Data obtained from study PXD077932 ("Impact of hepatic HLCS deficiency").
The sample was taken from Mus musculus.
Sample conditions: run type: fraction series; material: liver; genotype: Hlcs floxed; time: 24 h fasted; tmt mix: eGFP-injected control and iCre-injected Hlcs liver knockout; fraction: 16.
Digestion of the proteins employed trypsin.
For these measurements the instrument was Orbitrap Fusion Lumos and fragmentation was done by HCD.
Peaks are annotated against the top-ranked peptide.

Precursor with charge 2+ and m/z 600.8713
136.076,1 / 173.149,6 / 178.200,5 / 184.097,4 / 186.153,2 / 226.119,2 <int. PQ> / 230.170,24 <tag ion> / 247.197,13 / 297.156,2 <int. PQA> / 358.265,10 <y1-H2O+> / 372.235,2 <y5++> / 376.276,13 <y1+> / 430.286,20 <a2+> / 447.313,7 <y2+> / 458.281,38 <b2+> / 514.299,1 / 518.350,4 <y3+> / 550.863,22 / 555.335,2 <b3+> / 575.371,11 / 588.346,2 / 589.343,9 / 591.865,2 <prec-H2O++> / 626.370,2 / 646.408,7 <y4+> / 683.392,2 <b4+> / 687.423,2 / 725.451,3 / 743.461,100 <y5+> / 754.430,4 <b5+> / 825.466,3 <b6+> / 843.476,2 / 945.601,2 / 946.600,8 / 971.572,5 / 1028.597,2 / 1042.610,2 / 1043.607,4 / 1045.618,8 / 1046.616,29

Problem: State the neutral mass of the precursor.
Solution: It is 1199.728 Da, since (m/z − 1.00728) × 2 gives that value.

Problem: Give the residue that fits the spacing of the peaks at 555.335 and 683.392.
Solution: Subtraction gives 128.057, which matches the residue mass of glutamine (Q) (128.059).

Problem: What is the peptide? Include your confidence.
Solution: {"[TMT6plex]-DIPQAAK[TMT6plex]": 0.99}

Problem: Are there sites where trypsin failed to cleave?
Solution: Count: 0.

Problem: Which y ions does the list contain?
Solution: y1, y2, y3, y4 and y5.